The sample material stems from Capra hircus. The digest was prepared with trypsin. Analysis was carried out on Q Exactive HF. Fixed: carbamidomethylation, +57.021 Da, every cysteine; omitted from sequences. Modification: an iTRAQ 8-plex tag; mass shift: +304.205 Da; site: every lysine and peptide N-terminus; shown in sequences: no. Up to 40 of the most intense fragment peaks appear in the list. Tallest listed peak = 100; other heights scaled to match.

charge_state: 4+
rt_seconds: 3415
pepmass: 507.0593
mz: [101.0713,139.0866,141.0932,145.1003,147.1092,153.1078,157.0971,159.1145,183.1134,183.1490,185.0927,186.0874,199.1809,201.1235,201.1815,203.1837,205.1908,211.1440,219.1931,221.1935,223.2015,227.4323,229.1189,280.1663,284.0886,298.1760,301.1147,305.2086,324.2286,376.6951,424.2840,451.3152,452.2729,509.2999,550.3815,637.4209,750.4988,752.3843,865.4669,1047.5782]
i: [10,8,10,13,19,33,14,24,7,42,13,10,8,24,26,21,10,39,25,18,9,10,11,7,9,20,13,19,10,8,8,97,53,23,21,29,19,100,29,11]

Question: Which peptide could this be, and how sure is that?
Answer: FGQDIISPLLSVK [99%]

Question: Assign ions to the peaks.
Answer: {"451.3152": "y1", "550.3815": "y2", "637.4209": "y3", "750.4988": "y4", "509.2999": "b2", "752.3843": "b4", "865.4669": "b5", "1047.5782": "b7-H2O", "424.2840": "a1", "157.0971": "internal SP-CO", "183.1134": "internal IS-H2O", "183.1490": "internal PL-CO", "185.0927": "internal SP", "186.0874": "internal GQ", "201.1235": "internal IS", "211.1440": "internal PL", "229.1189": "internal DI", "280.1663": "internal ISP-H2O", "298.1760": "internal ISP", "301.1147": "internal GQD", "324.2286": "internal PLL", "101.0713": "immonium Q", "305.2086": "whole tag"}